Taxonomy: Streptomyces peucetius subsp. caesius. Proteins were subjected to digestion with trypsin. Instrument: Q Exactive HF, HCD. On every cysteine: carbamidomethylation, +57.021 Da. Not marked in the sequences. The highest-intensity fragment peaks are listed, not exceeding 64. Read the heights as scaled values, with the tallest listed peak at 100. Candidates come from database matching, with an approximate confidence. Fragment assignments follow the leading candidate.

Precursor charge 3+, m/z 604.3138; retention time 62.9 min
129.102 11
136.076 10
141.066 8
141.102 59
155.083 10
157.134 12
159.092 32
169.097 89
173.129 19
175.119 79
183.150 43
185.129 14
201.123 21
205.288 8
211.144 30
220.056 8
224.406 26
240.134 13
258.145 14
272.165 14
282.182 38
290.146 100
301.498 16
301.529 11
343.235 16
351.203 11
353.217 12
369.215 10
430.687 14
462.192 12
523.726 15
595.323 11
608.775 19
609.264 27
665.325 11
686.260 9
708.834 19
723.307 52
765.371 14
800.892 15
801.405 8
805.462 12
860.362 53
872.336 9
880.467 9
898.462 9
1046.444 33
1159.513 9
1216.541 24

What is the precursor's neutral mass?
The calculation (m/z − 1.00728) × 3 returns 1809.920 Da.

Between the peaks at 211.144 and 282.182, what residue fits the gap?
Between the peaks lies a gap of 71.038, matching alanine (A), for which the residue mass is 71.037.

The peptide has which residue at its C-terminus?
R, arginine.

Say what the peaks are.
y1 = 175.119; y2 = 290.146; y4 = 462.192; y5 = 609.264; y6 = 723.307; y7 = 860.362; y7(2+) = 430.687; y8 = 1046.444; y8(2+) = 523.726; y9 = 1159.513; y10 = 1216.541; y10(2+) = 608.775; y11(2+) = 665.325; y12(2+) = 708.834; y13(2+) = 765.371; y14(2+) = 800.892; b2 = 211.144; b3 = 282.182; a2 = 183.150; int(PA-CO) = 141.102; int(AL-CO) = 157.134; int(PA) = 169.097; int(LS-CO) = 173.129; int(AL) = 185.129; int(LS) = 201.123; int(SLG-H2O) = 240.134; int(SLG) = 258.145; int(PALS) = 369.215; imm(W) = 159.092

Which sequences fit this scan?
LPALSLGLWHNFGDDR (prob. 99%)